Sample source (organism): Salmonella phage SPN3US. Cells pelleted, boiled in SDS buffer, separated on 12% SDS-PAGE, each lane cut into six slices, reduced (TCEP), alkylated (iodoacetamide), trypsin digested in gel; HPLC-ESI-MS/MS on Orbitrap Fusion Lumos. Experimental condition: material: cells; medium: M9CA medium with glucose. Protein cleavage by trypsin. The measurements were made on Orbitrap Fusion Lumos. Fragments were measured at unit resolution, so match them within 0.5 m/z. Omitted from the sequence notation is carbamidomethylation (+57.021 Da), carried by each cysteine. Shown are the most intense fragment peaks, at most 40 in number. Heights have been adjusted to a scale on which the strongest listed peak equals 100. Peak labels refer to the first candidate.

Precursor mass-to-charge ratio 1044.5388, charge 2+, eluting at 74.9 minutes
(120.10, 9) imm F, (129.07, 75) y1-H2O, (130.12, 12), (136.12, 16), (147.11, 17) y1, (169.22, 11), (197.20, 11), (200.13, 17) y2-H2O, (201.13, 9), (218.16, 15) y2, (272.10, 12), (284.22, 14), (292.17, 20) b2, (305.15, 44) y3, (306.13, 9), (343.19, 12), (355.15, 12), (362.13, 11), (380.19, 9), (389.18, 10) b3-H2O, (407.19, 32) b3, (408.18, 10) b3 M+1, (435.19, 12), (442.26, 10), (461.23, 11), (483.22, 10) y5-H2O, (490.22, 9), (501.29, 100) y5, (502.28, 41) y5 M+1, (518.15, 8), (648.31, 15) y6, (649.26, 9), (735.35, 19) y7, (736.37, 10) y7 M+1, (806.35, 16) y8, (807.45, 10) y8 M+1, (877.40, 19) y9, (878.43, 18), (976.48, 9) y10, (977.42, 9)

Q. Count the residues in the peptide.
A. Residue count: 19.

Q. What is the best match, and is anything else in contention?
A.
1) YKDYTVNDLVAASFPVSAK: 99%

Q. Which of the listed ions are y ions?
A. y1, y2, y3, y5, y6, y7, y8, y9 and y10.

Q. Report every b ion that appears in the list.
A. b2 and b3.